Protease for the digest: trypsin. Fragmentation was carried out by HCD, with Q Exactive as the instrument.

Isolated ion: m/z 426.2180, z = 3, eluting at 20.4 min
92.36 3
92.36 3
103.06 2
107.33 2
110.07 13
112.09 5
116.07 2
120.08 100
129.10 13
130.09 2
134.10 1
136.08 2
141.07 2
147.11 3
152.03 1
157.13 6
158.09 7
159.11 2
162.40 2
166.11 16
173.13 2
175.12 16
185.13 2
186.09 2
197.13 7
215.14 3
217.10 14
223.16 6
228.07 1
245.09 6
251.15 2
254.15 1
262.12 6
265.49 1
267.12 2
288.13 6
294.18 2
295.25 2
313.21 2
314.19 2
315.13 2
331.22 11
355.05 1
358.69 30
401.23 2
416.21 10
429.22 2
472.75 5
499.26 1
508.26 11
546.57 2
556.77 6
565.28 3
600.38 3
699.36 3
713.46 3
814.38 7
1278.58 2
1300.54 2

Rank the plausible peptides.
{"FNALDGNVDRR": "confident"}

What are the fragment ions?
imm(R-NH3) = 112.09 | imm(F) = 120.08 | internal AL-CO = 157.13 | y1-NH3 = 158.09 | y2^2+ = 166.11 | y1 = 175.12 | internal AL = 185.13 | internal NA = 186.09 | b2-NH3 = 245.09 | b2 = 262.12 | y2-H2O = 313.21 | y2-NH3 = 314.19 | y2 = 331.22 | y6^2+ = 358.69 | y7^2+ = 416.21 | y3-NH3 = 429.22 | y8^2+ = 472.75 | y9-H2O^2+ = 499.26 | y9^2+ = 508.26 | y10-NH3^2+ = 556.77 | y10^2+ = 565.28 | y6-NH3 = 699.36 | b8-NH3 = 814.38

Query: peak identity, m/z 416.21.
Peak m/z 416.21 -> y7^2+: the last 7 residues (DGNVDRR), charge 2+.